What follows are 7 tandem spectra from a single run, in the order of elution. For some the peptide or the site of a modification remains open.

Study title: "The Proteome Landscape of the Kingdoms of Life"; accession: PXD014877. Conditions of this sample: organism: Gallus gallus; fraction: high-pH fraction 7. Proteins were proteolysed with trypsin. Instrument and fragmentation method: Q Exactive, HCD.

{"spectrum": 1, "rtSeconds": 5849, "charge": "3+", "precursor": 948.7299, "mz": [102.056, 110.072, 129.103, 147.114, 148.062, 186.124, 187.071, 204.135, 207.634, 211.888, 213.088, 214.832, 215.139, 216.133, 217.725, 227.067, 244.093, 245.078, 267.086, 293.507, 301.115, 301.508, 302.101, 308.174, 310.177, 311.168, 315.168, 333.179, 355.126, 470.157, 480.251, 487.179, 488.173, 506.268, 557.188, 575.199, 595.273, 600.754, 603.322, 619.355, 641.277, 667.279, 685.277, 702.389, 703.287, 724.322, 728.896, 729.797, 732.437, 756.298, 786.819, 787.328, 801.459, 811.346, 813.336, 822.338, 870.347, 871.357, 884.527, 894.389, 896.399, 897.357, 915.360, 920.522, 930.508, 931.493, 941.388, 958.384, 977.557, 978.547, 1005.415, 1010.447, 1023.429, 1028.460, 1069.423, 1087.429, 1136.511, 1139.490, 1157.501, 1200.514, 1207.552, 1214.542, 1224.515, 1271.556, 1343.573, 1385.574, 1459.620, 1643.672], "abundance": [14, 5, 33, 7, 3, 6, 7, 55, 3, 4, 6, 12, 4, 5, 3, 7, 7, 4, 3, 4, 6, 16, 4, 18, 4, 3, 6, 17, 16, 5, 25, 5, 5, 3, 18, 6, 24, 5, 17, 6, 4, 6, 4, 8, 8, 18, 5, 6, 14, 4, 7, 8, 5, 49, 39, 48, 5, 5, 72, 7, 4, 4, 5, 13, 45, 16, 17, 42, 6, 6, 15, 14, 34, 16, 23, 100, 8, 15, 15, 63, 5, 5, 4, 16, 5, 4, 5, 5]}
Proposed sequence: EDQDSKPDIEGEDNAIEM(+15.99)SEDFEGK via the M+1 peak
Match confidence: high
Monoisotopic mass: 2842.1611 Da | Bond coverage: 19 of 24 | Source protein: Midasin (MDN1, A0A8V0XG49) | Residues the ladder does not order: E1-D2, Q3-S5, P7-D8, G11-E12
Annotation:
* 102.056 = a1
* 129.103 = y1-H2O
* 147.114 = y1
* 186.124 = y2-H2O
* 187.071 = int(EG)
* 204.135 = y2
* 213.088 = int(PD)
* 216.133 = int(SK)
* 227.067 = b2-H2O
* 244.093 = int(DQ)
* 245.078 = b2
* 301.115 = int(DNA)
* 302.101 = int(GED)
* 315.168 = y3-H2O
* 333.179 = y3
* 355.126 = b3-H2O
* 470.157 = b4-H2O
* 480.251 = y4
* 557.188 = b5-H2O
* 575.199 = b5
* 595.273 = y5
* 600.754 = y10 2+
* 641.277 = int(PDIEGE)
* 685.277 = b6-H2O
* 703.287 = b6
* 724.322 = y6
* 729.797 = b13 2+
* 786.819 = b14 2+
* 811.346 = y7
* 813.336 = b15-H2O 2+
* 822.338 = b15 2+
* 894.389 = y8-CH4SO
* 897.357 = b8-H2O
* 915.360 = b8
* 958.384 = y8
* 1010.447 = b9-H2O
* 1023.429 = y9-CH4SO
* 1028.460 = b9
* 1069.423 = y9-H2O
* 1087.429 = y9
* 1136.511 = y10-CH4SO
* 1139.490 = b10-H2O
* 1157.501 = b10
* 1200.514 = y10
* 1207.552 = y11-CH4SO
* 1271.556 = y11
* 1343.573 = b12
* 1385.574 = y12
* 1643.672 = b15

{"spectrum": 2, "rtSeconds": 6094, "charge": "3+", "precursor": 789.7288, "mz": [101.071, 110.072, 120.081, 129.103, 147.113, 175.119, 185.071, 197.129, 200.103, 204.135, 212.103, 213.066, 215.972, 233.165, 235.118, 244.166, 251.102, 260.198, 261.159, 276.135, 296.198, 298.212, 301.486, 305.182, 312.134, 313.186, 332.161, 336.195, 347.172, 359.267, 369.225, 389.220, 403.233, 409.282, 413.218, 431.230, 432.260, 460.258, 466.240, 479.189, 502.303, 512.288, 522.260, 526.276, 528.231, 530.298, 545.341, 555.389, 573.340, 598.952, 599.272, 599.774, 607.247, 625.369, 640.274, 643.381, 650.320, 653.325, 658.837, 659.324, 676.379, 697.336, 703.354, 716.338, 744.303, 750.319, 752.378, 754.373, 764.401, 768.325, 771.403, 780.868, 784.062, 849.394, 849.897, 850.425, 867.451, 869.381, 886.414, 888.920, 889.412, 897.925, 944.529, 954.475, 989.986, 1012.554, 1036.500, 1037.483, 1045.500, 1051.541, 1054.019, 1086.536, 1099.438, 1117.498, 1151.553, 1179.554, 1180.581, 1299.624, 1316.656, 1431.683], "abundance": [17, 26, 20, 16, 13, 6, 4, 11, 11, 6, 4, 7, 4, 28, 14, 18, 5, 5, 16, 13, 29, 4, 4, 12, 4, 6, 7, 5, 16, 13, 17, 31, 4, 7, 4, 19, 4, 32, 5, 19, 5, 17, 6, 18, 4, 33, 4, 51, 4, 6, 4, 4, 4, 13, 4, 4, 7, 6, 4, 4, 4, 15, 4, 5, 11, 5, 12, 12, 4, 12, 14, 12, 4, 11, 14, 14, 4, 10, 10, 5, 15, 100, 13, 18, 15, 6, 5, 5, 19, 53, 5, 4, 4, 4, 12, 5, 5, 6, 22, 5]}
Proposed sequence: IFQALPHEN(+0.98)QHPSLTGYQTGK
Match confidence: low
Next best: IFQALPHENQ(+0.98)HPSLTGYQTGK [low]
Source protein: Cystatin A (CSTA, A0A8V0ZET4)
Annotation for the leading candidate:
* 101.071 = imm. Q
* 110.072 = imm. H
* 120.081 = imm. F
* 129.103 = y1-H2O
* 147.113 = y1
* 200.103 = int(QA)
* 204.135 = y2
* 233.165 = a2
* 235.118 = int(PH)
* 261.159 = b2
* 276.135 = int(FQ)
* 305.182 = y3
* 313.186 = int(QAL)
* 347.172 = int(FQA)
* 389.220 = b3
* 432.260 = a4
* 460.258 = b4
* 479.189 = int(PHEN(+0.98))
* 526.276 = y10 2+
* 545.341 = a5
* 573.340 = b5
* 607.247 = int(PHEN(+0.98)Q)
* 650.320 = b11-NH3 2+
* 653.325 = y6
* 658.837 = y12 2+
* 716.338 = y13 2+
* 744.303 = int(PHEN(+0.98)QH)
* 754.373 = y7
* 780.868 = y14 2+
* 784.062 = prec-NH3 3+
* 849.394 = y15 2+
* 849.897 = y15 2+ iso1
* 850.425 = y8-NH3
* 867.451 = y8
* 888.920 = y16-H2O 2+
* 889.412 = y16-NH3 2+
* 897.925 = y16 2+
* 954.475 = y9
* 989.986 = y18 2+
* 1045.500 = y19-NH3 2+
* 1051.541 = b9
* 1054.019 = y19 2+
* 1299.624 = b11-NH3
* 1316.656 = b11
* 1431.683 = y13

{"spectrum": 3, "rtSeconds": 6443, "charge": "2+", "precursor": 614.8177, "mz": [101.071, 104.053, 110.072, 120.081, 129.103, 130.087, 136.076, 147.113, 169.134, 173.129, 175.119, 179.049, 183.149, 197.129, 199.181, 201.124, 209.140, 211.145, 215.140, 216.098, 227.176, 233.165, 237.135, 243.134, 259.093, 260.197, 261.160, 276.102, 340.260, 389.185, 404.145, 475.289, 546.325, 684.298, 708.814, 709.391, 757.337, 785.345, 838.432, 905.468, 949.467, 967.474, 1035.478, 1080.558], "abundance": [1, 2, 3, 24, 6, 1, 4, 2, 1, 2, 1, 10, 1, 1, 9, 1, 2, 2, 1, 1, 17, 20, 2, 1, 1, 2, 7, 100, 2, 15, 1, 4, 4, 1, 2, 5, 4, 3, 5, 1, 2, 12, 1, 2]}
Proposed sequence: FLEEYASQLK via the M+1 peak
Match confidence: high
Monoisotopic mass: 1226.6183 Da | Bond coverage: 8 of 9 | Source protein: WASH complex subunit 4 (WASHC4, A0A8V0YBS7) | Residues the ladder does not order: S7-Q8
Annotation:
* 101.071 = imm. Q
* 120.081 = imm. F
* 129.103 = y1-H2O
* 130.087 = y1-NH3
* 136.076 = imm. Y
* 147.113 = y1
* 233.165 = a2
* 260.197 = y2
* 261.160 = b2
* 475.289 = y4
* 546.325 = y5
* 709.391 = y6
* 838.432 = y7
* 949.467 = y8-H2O
* 967.474 = y8
* 1080.558 = y9

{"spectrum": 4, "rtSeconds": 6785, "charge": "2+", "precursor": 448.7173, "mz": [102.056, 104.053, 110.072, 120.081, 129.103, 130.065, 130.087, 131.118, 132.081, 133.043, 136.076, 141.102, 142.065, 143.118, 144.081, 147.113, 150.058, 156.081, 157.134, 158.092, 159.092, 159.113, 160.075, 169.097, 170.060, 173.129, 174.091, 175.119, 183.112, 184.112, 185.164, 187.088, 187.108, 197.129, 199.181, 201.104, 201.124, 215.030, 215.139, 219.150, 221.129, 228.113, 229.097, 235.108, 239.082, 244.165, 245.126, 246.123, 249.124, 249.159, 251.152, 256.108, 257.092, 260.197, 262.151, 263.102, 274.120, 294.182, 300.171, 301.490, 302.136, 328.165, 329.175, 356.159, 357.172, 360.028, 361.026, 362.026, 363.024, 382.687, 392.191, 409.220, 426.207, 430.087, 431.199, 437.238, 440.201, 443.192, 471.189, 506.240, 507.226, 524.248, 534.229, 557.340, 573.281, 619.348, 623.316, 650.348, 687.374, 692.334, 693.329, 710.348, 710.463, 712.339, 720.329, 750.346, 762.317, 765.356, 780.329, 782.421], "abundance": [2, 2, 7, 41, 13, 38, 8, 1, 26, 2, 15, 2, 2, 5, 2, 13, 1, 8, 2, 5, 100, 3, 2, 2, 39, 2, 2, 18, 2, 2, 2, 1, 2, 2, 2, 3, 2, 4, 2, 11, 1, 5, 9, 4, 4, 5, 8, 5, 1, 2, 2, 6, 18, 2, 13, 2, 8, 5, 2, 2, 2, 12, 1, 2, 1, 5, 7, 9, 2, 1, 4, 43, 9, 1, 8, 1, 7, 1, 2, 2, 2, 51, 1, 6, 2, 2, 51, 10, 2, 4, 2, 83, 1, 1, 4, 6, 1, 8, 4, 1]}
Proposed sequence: WSVDFSR
Match confidence: high
Monoisotopic mass: 895.4188 Da | Bond coverage: 6 of 6 | Peptide ends: one end was not made by the enzyme | Residues the ladder does not order: none
Annotation:
* 120.081 = imm. F
* 158.092 = y1-NH3
* 159.092 = imm. W
* 159.113 = int(SV-CO)
* 169.097 = int(SV-H2O)
* 175.119 = y1
* 187.108 = int(SV)
* 235.108 = int(FS)
* 245.126 = y2-NH3
* 246.123 = a2
* 256.108 = b2-H2O
* 262.151 = y2
* 263.102 = int(DF)
* 274.120 = b2
* 302.136 = int(SVD)
* 392.191 = y3-NH3
* 409.220 = y3
* 440.201 = prec-NH3 2+
* 506.240 = y4-H2O
* 507.226 = y4-NH3
* 524.248 = y4
* 623.316 = y5
* 692.334 = y6-H2O
* 710.348 = y6

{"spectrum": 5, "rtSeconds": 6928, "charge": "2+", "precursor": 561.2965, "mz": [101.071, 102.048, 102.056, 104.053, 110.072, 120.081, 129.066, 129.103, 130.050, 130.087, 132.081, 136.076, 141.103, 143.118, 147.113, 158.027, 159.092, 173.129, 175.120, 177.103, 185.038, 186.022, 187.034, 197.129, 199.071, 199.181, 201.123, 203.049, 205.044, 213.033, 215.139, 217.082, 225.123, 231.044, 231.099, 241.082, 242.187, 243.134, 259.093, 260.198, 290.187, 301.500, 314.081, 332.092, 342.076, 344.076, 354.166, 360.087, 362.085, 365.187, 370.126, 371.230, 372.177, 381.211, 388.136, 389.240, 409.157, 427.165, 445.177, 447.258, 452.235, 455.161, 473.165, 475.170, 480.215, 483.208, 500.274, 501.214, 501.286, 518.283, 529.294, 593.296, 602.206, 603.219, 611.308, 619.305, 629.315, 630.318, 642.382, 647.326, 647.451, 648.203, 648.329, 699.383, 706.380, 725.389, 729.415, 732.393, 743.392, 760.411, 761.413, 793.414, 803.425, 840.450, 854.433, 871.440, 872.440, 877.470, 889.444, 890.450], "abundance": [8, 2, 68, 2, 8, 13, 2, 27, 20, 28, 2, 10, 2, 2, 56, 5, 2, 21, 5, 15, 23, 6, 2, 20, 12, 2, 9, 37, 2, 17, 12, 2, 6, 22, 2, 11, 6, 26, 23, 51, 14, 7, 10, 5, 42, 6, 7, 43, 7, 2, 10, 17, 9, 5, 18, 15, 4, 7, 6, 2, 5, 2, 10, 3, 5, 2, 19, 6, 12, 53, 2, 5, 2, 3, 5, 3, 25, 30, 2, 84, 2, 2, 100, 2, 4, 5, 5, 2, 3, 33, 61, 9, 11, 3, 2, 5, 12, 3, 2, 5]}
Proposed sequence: SLQSLIDM(+15.99)AK
Match confidence: medium
Next best: EEINFVEIK via the M+1 peak [very low]
Annotation for the leading candidate:
* 101.071 = imm. Q
* 104.053 = imm. M
* 129.103 = y1-H2O
* 130.087 = y1-NH3
* 147.113 = y1
* 173.129 = a2
* 201.123 = b2
* 365.187 = y3
* 452.235 = y8-H2O 2+
* 480.215 = y4
* 529.294 = b5
* 593.296 = y5
* 642.382 = b6
* 706.380 = y6
* 729.415 = y7-CH4SO
* 793.414 = y7
* 840.450 = b8-CH4SO

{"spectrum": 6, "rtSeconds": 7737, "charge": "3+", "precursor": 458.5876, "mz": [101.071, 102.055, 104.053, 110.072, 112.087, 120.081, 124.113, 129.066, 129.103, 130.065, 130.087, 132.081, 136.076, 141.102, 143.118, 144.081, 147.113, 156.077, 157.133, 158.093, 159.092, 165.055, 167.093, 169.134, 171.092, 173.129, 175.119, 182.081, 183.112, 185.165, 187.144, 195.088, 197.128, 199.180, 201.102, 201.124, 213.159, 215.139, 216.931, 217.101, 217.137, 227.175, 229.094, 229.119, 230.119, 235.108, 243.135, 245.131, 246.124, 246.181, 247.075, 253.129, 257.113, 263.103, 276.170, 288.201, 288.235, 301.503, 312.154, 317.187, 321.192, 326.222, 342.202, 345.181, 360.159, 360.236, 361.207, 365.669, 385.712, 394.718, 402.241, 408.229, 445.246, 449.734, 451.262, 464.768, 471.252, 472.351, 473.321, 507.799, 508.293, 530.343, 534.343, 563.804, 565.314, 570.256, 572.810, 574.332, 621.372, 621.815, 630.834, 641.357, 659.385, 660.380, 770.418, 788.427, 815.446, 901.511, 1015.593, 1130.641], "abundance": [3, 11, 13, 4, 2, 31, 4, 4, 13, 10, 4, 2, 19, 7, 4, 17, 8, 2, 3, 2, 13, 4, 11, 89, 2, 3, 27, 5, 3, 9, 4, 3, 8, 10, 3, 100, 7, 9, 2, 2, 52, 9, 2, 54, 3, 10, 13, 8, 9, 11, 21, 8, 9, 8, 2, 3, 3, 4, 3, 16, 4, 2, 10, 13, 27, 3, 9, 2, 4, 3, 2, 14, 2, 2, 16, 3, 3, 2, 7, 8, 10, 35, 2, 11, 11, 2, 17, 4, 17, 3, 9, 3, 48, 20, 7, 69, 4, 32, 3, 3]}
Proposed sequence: LMDLLEEGLK(+57.02)R
Match confidence: fairly high
Monoisotopic mass: 1372.7384 Da | Bond coverage: 10 of 10 | Residues the ladder does not order: none
Annotation:
* 102.055 = imm. E
* 104.053 = imm. M
* 112.087 = imm. R-NH3
* 158.093 = y1-NH3
* 175.119 = y1
* 217.137 = a2
* 245.131 = b2
* 321.192 = y5-H2O 2+
* 342.202 = int(DLL)
* 360.159 = b3
* 360.236 = y2
* 385.712 = y6-H2O 2+
* 394.718 = y6 2+
* 451.262 = y7 2+
* 473.321 = y3
* 507.799 = y8 2+
* 530.343 = y4
* 565.314 = y9 2+
* 630.834 = y10 2+
* 659.385 = y5
* 770.418 = y6-H2O
* 788.427 = y6
* 901.511 = y7

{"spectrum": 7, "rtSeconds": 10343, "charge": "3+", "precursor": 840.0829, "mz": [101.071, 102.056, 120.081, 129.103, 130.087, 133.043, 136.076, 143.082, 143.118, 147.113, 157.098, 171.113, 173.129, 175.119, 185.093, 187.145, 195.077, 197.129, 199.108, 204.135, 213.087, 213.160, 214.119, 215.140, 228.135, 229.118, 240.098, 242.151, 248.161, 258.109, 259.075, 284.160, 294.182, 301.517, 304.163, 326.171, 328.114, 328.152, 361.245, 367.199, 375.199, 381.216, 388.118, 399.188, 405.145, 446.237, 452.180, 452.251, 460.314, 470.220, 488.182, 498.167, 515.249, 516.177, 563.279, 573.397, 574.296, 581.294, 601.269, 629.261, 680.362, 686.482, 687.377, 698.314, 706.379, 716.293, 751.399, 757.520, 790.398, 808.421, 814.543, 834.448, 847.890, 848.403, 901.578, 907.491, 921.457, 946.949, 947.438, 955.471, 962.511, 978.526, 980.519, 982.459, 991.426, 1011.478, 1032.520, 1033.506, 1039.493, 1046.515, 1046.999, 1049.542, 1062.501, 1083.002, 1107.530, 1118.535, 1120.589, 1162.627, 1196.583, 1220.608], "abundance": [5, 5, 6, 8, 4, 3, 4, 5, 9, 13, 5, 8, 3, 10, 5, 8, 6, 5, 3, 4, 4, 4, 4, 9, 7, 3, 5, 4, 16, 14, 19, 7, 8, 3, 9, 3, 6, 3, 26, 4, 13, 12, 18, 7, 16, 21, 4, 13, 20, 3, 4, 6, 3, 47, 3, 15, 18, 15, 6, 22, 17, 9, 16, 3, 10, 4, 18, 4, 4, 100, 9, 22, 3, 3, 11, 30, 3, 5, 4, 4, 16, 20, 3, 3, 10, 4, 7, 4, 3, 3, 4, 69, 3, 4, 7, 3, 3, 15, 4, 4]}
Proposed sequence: DPDVNM(+15.99)LHIFVLGESQPIEYGK via the M+1 peak
Match confidence: medium
Annotation:
* 101.071 = imm. Q
* 102.056 = imm. E
* 120.081 = imm. F
* 129.103 = y1-H2O
* 130.087 = y1-NH3
* 136.076 = imm. Y
* 147.113 = y1
* 185.093 = a2
* 195.077 = b2-H2O
* 204.135 = y2
* 213.087 = b2
* 328.114 = b3
* 367.199 = y3
* 706.379 = y6
* 834.448 = y7
* 921.457 = y8
* 1107.530 = y10
* 1220.608 = y11